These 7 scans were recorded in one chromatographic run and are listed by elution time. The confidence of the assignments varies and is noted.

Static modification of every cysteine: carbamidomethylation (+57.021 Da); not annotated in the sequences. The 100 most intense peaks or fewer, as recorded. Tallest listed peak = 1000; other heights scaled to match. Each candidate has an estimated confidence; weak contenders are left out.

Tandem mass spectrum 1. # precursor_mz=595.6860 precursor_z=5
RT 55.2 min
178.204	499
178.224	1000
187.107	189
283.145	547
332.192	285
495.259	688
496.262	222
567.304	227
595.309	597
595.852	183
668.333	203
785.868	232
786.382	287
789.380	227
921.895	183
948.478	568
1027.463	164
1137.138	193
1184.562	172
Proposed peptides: {"FYGK[GG]NSSYVHGGLDSN[Deamidated]GKPADAVYGQK": "weak, 60%"}
Identified fragments:
  283.145 a2
  332.192 y3
  495.259 y4
  496.262 y4 isotope
  567.304 y11++
  668.333 y13++
  948.478 y9

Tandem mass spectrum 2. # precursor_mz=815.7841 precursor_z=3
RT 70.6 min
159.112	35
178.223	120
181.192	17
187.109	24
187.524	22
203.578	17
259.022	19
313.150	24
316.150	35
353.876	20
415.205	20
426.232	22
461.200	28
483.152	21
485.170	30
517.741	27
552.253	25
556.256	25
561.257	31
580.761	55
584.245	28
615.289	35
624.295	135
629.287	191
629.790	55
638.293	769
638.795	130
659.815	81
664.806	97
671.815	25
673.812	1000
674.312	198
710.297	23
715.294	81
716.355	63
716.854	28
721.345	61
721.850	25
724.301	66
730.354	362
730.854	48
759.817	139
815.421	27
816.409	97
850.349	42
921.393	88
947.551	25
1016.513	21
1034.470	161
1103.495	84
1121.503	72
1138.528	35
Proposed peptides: unknown

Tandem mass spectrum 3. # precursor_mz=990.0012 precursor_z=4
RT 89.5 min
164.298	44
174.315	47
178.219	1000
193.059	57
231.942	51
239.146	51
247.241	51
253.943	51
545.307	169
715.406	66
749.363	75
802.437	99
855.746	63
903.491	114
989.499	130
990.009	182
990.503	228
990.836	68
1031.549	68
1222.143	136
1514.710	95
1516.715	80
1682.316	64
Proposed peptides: {"LK[GG]LGCSPAN[Deamidated]GNSTVPSLPDNNALFVTAAQTSGLPSSVR isolated at M+1": "very weak, 20%", "LK[GG]LGCSPANGNSTVPSLPDNN[Deamidated]ALFVTAAQTSGLPSSVR isolated at M+1": "very weak, 15%", "LK[GG]LGCSPANGNSTVPSLPDN[Deamidated]NALFVTAAQTSGLPSSVR isolated at M+1": "very weak, 15%"}
Identified fragments under the best match:
  545.307 y5
  715.406 y7
  749.363 b14-NH3++
  802.437 y8
  903.491 y9
  1031.549 y10
  1514.710 b14

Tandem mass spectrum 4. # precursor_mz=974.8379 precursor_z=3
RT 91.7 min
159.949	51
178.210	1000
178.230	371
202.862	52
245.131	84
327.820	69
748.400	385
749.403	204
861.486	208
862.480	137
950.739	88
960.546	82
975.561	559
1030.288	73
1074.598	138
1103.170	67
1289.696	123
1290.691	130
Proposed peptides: {"PFVAQK[GG]LASSDDFISQNVIPLEAYR": "strong, 90%"}
PTMs: a diglycine remnant of ubiquitin on K6
Cleavages seen: 6 of 24
Protein match: Zinc finger protein 644 (ZNF644, Q9H582)
Organism: Homo sapiens
Identified fragments:
  245.131 b2
  748.400 y6
  749.403 y6 isotope
  861.486 y7
  960.546 y8
  1074.598 y9
  1289.696 y11
  1290.691 y11 isotope

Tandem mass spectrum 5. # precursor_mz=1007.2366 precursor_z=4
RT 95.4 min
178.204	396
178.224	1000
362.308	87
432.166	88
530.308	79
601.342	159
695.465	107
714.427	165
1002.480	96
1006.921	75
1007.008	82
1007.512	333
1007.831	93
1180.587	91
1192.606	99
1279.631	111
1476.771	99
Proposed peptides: {"ALELDGQSVK[GG]AHFFLGQCQLEMESYDEAIANLQR isolated at M+1": "weak, 60%"}
Identified fragments:
  530.308 y4
  601.342 y5
  714.427 y6
  1002.480 parent-H2O++++
  1192.606 y10
  1279.631 y11

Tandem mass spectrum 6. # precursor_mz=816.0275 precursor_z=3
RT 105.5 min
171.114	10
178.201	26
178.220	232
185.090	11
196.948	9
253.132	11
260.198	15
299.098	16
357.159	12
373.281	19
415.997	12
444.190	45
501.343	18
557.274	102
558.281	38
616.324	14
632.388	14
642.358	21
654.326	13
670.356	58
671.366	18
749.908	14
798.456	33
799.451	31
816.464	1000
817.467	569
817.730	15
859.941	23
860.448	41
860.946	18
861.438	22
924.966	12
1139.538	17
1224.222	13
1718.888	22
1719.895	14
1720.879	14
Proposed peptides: {"CEFCGEFFEN[Deamidated]RK[GG]GLSSHAR": "weak, 50%", "CEFCGEFFENRK[GG]GLSSHAR isolated at M+1": "very weak, 10%"}
The extra dalton could be deamidation or an isotope peak.
Identified fragments under the best match:
  557.274 y5
  558.281 y5 isotope
  670.356 y6
  671.366 y6 isotope

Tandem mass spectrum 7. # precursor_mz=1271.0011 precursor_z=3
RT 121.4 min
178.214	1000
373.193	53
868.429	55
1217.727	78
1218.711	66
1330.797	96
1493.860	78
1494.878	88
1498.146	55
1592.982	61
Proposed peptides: {"LGGGMPGLGQGPPTDAPAVDTAEQVYISSLALLK[GG]MLK isolated at M+1": "weak, 55%"}
Identified fragments:
  868.429 b10
  1217.727 y10
  1330.797 y11
  1493.860 y12

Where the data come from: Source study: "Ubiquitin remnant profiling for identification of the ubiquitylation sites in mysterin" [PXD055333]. Sample species: Homo sapiens. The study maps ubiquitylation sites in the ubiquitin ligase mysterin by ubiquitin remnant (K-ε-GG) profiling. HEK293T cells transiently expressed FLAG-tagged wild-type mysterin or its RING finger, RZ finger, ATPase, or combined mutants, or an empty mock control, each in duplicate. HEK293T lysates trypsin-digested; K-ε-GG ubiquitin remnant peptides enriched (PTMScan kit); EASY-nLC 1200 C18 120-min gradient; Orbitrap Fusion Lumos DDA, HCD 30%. Recorded for this sample: strain: HEK293T; material: cells; genotype: mysterin RING finger mutant (H4014N) overexpression; extract: K-ε-GG ubiquitin remnant peptide enrichment. Enzyme used for proteolysis: trypsin. Fragmentation: HCD; instrument: Orbitrap Fusion Lumos.